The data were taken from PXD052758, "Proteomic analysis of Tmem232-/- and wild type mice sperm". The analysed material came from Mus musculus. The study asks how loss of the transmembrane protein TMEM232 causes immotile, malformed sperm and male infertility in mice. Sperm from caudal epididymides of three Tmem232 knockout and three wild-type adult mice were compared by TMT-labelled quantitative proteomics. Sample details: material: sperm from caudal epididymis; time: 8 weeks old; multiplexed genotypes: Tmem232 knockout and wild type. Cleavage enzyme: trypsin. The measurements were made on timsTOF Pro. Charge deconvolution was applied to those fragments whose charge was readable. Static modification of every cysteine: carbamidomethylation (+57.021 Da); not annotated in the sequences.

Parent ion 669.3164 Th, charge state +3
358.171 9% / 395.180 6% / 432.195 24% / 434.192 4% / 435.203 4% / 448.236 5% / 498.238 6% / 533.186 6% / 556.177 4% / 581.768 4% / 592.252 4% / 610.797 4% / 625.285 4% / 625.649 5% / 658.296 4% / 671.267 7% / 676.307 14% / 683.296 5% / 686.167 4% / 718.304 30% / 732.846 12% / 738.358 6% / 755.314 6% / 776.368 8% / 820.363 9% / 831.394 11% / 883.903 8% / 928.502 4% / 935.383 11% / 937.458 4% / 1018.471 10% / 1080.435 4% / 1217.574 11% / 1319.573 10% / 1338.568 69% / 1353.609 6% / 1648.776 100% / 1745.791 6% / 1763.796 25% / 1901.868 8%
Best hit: NKDPSLGTTYERPDPCR (0.90)
Chemical formula: C83H132N26O30S | Calculated monoisotopic mass: 2004.9323 Da | Precursor error: -2.5 ppm | Cleavages seen: 6 of 16 | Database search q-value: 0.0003 | Precursor neutral mass: 2004.927 Da | Residues whose order the peaks leave open: N1-K2, G7-D14, P15-R17
Annotation:
| m/z | ion |
|---|---|
| 432.195 | y3 |
| 676.307 | y11(2+) |
| 732.846 | y12(2+) |
| 776.368 | y13(2+) |
| 1648.776 | y14 |
| 1763.796 | y15 |
| 358.171 | b3 |
| 1745.791 | y15-H2O |
| 937.458 | y16-H2O(2+) |